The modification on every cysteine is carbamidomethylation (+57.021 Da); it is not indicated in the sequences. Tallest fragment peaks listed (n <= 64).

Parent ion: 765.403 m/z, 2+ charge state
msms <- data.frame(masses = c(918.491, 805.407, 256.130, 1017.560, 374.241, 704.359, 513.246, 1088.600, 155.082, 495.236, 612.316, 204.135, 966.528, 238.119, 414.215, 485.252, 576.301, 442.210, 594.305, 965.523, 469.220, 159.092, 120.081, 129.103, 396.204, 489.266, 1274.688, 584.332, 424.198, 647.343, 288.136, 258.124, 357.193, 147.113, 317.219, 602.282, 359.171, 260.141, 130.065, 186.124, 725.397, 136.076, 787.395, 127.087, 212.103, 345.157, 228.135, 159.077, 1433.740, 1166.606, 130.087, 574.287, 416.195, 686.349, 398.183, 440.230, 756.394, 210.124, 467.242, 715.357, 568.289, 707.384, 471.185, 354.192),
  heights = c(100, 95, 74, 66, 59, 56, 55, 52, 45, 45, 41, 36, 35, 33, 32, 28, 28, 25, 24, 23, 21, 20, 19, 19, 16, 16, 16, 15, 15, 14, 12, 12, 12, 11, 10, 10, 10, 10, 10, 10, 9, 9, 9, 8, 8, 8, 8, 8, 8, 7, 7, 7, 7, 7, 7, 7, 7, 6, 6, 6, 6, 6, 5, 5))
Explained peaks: 127.087 a(2), 129.103 y(1)-H2O, 130.087 y(1)-NH3, 147.113 y(1), 155.082 b(2), 159.077 internal GT, 159.092 Imm-W, 186.124 y(2)-H2O, 204.135 y(2), 228.135 a(3), 238.119 b(3)-H2O, 256.130 b(3), 258.124 internal WA, 260.141 internal TW-CO, 288.136 internal TW, 317.219 y(3), 345.157 internal GTW, 357.193 internal WAV, 359.171 internal TWA, 374.241 y(4), 414.215 a(4), 416.195 internal GTWA, 424.198 b(4)-H2O, 442.210 b(4), 485.252 a(5), 489.266 y(5), 495.236 b(5)-H2O, 513.246 b(5), 576.301 y(6), 594.305 b(6)-H2O, 612.316 b(6), 647.343 y(7), 686.349 y(8)-H2O, 704.359 y(8), 707.384 b(7)-H2O, 725.397 b(7), 756.394 parent-H2O^2, 787.395 y(9)-H2O, 805.407 y(9), 918.491 y(10), 1017.560 y(11), 1088.600 y(12), 1274.688 y(13)
Proposed peptide: PGTWAVITGASDGLGK, 99%
Modifications: none; Matched intensity: 83%; Cleavages seen: 14 of 15; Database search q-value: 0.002; From protein: Very-long-chain 3-oxoacyl-CoA reductase (FUG_LOCUS18774, A0A2H3GMC4); Location: 55-70; Protein's organism: Gibberella zeae; Precursor neutral mass: 1528.791 Da; Order not shown by the fragments: P1-G2

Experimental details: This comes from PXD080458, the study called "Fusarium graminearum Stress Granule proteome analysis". The biological source of the sample is Fusarium graminearum. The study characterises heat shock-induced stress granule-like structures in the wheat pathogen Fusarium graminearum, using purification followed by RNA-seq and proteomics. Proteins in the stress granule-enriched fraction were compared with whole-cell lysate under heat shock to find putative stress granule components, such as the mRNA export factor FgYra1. Proteins were proteolysed with trypsin. Instrument = Q Exactive.